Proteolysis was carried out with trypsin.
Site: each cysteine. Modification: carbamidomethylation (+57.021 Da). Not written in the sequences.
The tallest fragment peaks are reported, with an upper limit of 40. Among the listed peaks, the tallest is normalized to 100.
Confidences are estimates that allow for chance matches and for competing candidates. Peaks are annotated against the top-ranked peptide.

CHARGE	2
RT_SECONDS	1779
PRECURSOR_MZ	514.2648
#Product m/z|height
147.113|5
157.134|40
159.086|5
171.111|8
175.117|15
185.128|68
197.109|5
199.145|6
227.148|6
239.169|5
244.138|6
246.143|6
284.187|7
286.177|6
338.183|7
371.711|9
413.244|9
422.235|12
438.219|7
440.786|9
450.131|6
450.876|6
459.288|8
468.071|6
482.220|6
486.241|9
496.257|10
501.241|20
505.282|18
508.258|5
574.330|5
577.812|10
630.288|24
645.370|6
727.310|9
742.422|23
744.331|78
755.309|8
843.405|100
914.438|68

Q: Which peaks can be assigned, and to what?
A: 175.117 y_1, 338.183 y_2, 501.241 y_3, 630.288 y_4, 744.331 y_5, 843.405 y_6, 914.438 y_7, 185.128 b_2, 727.310 y_5-NH3, 157.134 a_2, 171.111 internal-AV

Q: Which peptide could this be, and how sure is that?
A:
- IAVNEYYR (very high)

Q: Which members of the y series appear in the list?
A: y1, y2, y3, y4, y5, y6 and y7.

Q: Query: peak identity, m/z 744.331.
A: What appears at m/z 744.331 is y_5, namely the last 5 residues (NEYYR), charge 1+.

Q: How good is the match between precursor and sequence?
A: The m/z calculates to 514.2640, so the error is +1.6 ppm.